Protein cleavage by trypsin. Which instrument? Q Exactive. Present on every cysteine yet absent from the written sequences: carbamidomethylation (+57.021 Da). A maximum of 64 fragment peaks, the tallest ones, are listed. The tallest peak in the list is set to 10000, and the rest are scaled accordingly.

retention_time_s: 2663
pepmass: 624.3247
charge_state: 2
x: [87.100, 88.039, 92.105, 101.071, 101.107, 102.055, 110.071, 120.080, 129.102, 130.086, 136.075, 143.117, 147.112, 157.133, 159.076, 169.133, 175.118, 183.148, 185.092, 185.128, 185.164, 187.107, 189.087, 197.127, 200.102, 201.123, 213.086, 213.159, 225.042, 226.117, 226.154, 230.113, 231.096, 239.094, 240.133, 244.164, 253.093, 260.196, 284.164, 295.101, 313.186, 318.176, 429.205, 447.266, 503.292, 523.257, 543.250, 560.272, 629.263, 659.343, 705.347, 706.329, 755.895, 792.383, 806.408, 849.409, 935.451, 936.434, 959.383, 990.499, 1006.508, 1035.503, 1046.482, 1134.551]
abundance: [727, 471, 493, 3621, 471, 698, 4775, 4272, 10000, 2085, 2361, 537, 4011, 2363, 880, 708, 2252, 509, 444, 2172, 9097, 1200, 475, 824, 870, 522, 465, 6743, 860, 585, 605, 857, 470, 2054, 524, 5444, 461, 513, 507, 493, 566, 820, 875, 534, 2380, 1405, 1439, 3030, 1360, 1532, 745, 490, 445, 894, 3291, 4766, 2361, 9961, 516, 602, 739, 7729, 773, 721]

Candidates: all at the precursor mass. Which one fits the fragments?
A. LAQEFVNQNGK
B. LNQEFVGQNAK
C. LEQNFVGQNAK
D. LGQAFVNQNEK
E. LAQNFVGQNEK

Final answer: A, LAQEFVNQNGK. Counting the matched b and y ions gives 9 for A, 2 for B, 2 for C, 2 for D and 5 for E.

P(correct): 0.99
Labelled peaks: 101.07 -> Imm-Q, 101.11 -> Imm-K, 102.06 -> Imm-E, 120.08 -> Imm-F, 129.10 -> y_1-H2O, 130.09 -> y_1-NH3, 147.11 -> y_1, 157.13 -> a_2, 185.13 -> b_2, 187.11 -> y_2-NH3, 313.19 -> b_3, 318.18 -> y_3, 429.21 -> y_4-NH3, 523.26 -> y_9-H2O 2+, 543.25 -> y_5-NH3, 560.27 -> y_5, 659.34 -> y_6, 806.41 -> y_7, 935.45 -> y_8, 1046.48 -> y_9-NH3, 1134.55 -> y_10